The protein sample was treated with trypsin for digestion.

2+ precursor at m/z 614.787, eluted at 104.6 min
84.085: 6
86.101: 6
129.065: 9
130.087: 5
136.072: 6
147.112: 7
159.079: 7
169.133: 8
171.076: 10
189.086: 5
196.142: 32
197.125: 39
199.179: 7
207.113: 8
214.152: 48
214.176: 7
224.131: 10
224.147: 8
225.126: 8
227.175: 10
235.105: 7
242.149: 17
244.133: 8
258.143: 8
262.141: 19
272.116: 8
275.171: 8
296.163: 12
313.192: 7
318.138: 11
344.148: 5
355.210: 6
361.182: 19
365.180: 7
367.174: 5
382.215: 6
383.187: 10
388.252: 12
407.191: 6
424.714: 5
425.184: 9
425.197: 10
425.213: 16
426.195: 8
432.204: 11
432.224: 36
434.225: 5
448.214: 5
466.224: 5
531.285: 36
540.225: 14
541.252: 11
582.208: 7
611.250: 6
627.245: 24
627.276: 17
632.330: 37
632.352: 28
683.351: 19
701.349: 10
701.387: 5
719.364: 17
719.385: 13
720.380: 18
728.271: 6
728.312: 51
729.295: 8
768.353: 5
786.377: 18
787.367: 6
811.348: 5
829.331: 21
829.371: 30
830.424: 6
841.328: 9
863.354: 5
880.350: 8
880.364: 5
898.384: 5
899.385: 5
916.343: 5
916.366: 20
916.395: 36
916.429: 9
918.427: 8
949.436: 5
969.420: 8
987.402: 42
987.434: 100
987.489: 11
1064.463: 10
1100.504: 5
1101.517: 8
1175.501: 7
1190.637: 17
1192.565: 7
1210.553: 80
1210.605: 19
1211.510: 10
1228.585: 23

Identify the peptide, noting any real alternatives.
QIASTTSDYDK
Confidence: 0.99

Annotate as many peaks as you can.
y1-NH3 = 130.087 | y1 = 147.112 | a2 = 214.152 | b2-NH3 = 225.126 | b2 = 242.149 | y2-H2O = 244.133 | y2 = 262.141 | b3-NH3 = 296.163 | b3 = 313.192 | b4-H2O = 382.215 | b4-NH3 = 383.187 | y3-H2O = 407.191 | y3 = 425.197 | y4 = 540.225 | y6 = 728.312 | b8-H2O = 786.377 | y7-H2O = 811.348 | y7 = 829.371 | y8-H2O = 898.384 | y8-H2O M+1 = 899.385 | y8 = 916.395 | b9-H2O = 949.436 | y9-H2O = 969.420 | y9 = 987.434 | b10-H2O = 1064.463 | y10 = 1100.504